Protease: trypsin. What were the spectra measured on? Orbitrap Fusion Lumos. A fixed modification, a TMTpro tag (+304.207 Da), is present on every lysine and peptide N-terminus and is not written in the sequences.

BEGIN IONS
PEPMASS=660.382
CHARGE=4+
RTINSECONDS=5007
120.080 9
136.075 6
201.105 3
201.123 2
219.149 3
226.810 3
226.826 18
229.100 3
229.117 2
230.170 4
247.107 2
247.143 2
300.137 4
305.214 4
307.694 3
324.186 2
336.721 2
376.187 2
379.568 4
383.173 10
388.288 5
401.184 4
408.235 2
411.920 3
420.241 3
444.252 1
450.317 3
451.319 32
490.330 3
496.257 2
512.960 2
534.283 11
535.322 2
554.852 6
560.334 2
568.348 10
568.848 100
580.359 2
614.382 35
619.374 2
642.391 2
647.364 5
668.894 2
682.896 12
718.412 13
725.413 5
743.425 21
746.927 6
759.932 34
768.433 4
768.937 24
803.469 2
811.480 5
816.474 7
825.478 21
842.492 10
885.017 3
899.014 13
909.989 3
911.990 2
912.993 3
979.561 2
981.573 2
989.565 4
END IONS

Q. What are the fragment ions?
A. 568.848 [b5++], 614.382 [y2+], 759.932 [b9-H2O++], 451.319 [y1+], 768.937 [b9++], 743.425 [y3+], 825.478 [b10++], 718.412 [b8++], 899.014 [b11++], 682.896 [b7++], 534.283 [b2+], 842.492 [y4+], 120.080 [imm(F)], 816.474 [b10-H2O++], 136.075 [imm(Y)], 725.413 [y3-H2O+], 647.364 [b3+], 401.184 [PMAT internal], 305.214 [intact tag], 300.137 [PMA internal], 989.565 [y5+], 490.330 [GK internal], 420.241 [b1+], 229.100 [PM internal], 307.694 [y2++], 219.149 [FV-CO internal], 201.105 [PM-CO internal], 619.374 [a3+], 247.143 [FV internal], 376.187 [FVE internal], 560.334 [b5-NH3++], 201.123 [VE-CO internal], 229.117 [VE internal]

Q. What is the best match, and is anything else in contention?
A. DNIGKPMATLFVEYK - near certain

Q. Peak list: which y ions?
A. y1, y2, y3, y4 and y5.

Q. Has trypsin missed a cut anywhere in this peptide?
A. No, none.

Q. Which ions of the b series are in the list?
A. b1, b2, b3, b5, b7, b8, b9, b10 and b11.

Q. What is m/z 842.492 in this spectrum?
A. m/z 842.492 is identified as y4+, representing the last 4 residues (VEYK), charge 1+.